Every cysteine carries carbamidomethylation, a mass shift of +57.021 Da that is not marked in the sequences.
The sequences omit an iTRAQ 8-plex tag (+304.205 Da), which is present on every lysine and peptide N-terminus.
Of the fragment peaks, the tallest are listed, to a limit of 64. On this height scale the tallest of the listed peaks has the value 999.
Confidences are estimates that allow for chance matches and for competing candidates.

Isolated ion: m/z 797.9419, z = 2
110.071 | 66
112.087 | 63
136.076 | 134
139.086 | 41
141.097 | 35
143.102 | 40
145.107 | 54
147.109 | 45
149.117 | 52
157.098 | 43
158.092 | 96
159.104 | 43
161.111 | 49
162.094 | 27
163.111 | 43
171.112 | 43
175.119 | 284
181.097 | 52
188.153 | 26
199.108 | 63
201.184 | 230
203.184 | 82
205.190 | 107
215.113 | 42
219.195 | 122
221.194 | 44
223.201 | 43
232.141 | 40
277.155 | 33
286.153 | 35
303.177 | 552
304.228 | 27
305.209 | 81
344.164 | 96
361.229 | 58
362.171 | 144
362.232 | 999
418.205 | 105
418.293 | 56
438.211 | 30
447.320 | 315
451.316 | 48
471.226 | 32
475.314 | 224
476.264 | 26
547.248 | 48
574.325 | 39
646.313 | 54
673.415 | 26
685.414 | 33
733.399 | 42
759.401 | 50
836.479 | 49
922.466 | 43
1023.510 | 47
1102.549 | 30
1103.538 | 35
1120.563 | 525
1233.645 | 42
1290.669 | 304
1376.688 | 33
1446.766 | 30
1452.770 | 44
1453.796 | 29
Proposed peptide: GIPTYLVEDAGR [0.99]
Modified residues: only the fixed ones
Elemental formula: C64[13C]7H115N18[15N]O22
Theoretical neutral mass: 1593.8669 Da
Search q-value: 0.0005
Source protein: peptidyl-tRNA hydrolase (PTTT1_LOCUS9874, A0A8J9X121)
Location: 72-83
Fragment assignments: Imm-R-NH3 = 112.087, Imm-Y = 136.076, y1-NH3 = 158.092, internal PT-CO = 171.112, y1 = 175.119, internal PT-H2O = 181.097, internal PT = 199.108, y2-NH3 = 215.113, y2 = 232.141, internal YL = 277.155, y3-NH3 = 286.153, y3 = 303.177, internal PTY = 362.171, b1 = 362.232, y4 = 418.205, a2 = 447.320, b2 = 475.314, y5 = 547.248, internal PTYLV = 574.325, y6 = 646.313, b4 = 673.415, y7 = 759.401, b5 = 836.479, y8 = 922.466, y9 = 1023.510, y10-H2O = 1102.549, y10-NH3 = 1103.538, y10 = 1120.563, y11 = 1233.645

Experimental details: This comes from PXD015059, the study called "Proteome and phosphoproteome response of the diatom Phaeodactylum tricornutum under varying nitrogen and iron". This sample is of Phaeodactylum tricornutum origin. Sample details: material: cells. The proteins underwent trypsin digestion. Source instrument: LTQ Orbitrap Velos.